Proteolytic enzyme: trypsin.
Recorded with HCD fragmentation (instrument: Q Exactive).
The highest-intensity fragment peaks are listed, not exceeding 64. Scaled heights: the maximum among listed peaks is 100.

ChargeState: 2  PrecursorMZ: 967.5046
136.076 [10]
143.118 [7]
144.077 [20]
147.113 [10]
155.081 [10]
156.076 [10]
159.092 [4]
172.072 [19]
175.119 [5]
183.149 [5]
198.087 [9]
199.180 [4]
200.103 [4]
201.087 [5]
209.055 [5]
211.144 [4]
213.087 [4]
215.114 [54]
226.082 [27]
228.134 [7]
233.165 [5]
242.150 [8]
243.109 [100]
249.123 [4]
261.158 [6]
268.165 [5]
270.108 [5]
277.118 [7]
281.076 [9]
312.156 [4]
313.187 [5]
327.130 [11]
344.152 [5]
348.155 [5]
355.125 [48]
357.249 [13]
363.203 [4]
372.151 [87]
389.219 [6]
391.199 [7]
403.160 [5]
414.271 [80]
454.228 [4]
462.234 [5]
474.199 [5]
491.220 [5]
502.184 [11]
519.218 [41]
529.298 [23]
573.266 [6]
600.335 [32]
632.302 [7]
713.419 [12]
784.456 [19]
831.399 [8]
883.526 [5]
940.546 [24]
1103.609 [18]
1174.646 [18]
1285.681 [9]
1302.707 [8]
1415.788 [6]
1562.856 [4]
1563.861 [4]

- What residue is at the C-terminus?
  Lysine [K].

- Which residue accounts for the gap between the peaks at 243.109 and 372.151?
  Observed difference: 129.042. Matching residue: glutamate (E). Residue mass: 129.043.

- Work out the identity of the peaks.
  * 243.109 = b(2)
* 372.151 = b(3)
* 414.271 = y(4)
* 215.114 = a(2)
* 355.125 = b(3)-17
* 519.218 = b(4)
* 600.335 = y(6)
* 226.082 = b(2)-17
* 940.546 = y(10)
* 529.298 = y(5)
* 144.077 = a(1)
* 784.456 = y(8)
* 172.072 = b(1)
* 1174.646 = y(12)
* 1103.609 = y(11)
* 357.249 = y(3)
* 713.419 = y(7)
* 147.113 = y(1)
* 136.076 = imm. Y
* 155.081 = internal GP
* 1285.681 = y(13)-17
* 1302.707 = y(13)
* 831.399 = b(7)
* 242.150 = internal LQ
* 632.302 = b(5)
* 277.118 = internal EF
* 228.134 = internal GVA
* 391.199 = internal AYGV
* 389.219 = internal FLQ
* 1415.788 = y(14)
* 261.158 = internal FL
* 201.087 = internal AE
* 268.165 = internal GPL
* 183.149 = internal PL-28
* 270.108 = internal DGP
* 883.526 = y(9)
* 348.155 = internal AEF
* 313.187 = internal LQA
* 233.165 = internal FL-28
* 249.123 = internal EF-28
* 1563.861 = y(15) 13C
* 211.144 = internal PL
* 1562.856 = y(15)
* 200.103 = internal QA

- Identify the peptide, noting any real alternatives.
  #1 [Carbamidomethyl]-NAEFLQAYGVAIADGPLK (confidence 0.90)

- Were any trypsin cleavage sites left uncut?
  Missed sites: 0.

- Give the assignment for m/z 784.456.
  m/z: 784.456 | Ion: y(8) | Description: the last 8 residues (AIADGPLK), charge 1+

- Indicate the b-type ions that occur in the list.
  b1, b2, b3, b4, b5 and b7.